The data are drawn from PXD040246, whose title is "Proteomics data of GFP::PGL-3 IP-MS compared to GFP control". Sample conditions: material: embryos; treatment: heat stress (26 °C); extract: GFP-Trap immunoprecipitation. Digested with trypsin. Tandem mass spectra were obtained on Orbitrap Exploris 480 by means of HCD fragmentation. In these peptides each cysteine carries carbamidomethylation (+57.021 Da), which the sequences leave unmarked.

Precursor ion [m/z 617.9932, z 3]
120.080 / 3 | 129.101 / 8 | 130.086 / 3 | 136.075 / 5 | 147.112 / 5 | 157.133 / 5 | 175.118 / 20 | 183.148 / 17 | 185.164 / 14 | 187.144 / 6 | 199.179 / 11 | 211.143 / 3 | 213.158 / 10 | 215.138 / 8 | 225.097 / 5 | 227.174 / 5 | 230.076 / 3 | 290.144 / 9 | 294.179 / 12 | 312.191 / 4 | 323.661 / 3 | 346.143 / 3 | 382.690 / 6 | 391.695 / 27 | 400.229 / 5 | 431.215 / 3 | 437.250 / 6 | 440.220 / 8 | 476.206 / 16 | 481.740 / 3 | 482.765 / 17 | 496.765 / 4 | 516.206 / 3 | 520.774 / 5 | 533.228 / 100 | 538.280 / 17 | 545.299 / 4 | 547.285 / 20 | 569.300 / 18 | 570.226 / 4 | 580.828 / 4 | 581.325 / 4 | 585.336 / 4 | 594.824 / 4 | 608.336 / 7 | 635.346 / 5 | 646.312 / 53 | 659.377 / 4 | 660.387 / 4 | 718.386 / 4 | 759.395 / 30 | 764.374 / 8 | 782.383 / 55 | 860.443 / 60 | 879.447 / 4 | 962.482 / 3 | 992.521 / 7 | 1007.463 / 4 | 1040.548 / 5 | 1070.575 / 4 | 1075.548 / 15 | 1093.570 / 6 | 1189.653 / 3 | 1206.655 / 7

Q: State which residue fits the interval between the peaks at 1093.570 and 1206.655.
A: Delta = 113.085; match: leucine or isoleucine (L/I) (residue mass 113.084).

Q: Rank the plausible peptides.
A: IVSHPTM[+15.9949]PLTLIGGEDR, high

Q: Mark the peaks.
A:
175.118,y1
290.144,y2
476.206,y4
533.228,y5
646.312,y6
323.661,y6 2+
759.395,y7
860.443,y8
1070.575,y10
213.158,b2
437.250,b4
635.346,b6
782.383,b7
391.695,b7 2+
440.220,b8 2+
992.521,b9
496.765,b9 2+
1093.570,b10
547.285,b10 2+
1206.655,b11
516.206,y5-NH3
718.386,b7-CH4SO
764.374,b7-H2O
382.690,b7-H2O 2+
431.215,b8-H2O 2+
1075.548,b10-H2O
538.280,b10-H2O 2+
594.824,b11-H2O 2+
185.164,a2
183.148,PL-CO internal
187.144,LT-CO internal
199.179,LI-CO internal
211.143,PL internal
215.138,LT internal
225.097,SH internal
227.174,LI internal
294.179,PLT-H2O internal
312.191,PLT internal
346.143,PTM[+15.9949] internal

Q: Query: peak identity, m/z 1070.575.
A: Ion: y10. m/z: 1070.575. Corresponds to the last 10 residues (PLTLIGGEDR), charge 1+.

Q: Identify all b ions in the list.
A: b2, b4, b6, b7, b8, b9, b10 and b11.